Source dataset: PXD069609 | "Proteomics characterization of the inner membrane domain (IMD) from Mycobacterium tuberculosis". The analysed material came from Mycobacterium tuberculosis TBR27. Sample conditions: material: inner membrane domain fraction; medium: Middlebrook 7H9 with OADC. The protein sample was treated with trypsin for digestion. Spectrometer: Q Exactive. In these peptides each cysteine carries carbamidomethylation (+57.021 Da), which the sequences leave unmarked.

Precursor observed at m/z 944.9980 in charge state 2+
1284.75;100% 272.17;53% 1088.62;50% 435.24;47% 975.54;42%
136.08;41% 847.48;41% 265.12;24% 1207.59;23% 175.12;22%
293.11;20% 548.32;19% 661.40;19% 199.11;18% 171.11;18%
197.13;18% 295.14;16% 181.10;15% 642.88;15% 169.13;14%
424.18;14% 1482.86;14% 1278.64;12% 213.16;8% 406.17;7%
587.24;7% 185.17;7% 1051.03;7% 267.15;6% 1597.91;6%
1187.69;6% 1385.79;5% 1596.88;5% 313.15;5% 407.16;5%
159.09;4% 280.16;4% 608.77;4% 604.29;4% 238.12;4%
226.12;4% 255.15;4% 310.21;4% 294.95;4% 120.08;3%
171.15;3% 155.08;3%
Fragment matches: 1284.75 = y10, 272.17 = y2, 1088.62 = y8, 435.24 = y3, 975.54 = y7, 136.08 = Imm-Y, 847.48 = y6, 265.12 = a2, 175.12 = y1, 293.11 = b2, 548.32 = y4, 661.40 = y5, 199.11 = PT internal, 171.11 = PT-CO internal, 197.13 = PV internal, 181.10 = PT-H2O internal, 642.88 = y10 2+, 169.13 = PV-CO internal, 1482.86 = y12, 213.16 = VL internal, 587.24 = b6-H2O, 185.17 = VL-CO internal, 1597.91 = y14 isotope, 1187.69 = y9, 1385.79 = y11, 1596.88 = y14, 313.15 = GGPT internal, 407.16 = b4, 159.09 = Imm-W, 255.15 = y2-NH3, 310.21 = PVL internal, 155.08 = GP internal
Hits:
1. YEGGPTPVLQWLLYPR (confidence 0.99)
Modifications: none
Monoisotopic mass: 1887.9883 Da
Error: -3.6 ppm
Share of listed intensity explained: 85%
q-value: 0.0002
Source protein: Carboxylic ester hydrolase LipN (lipN, P95125)
Position in protein: 235-250
Observed mass: 1887.981 Da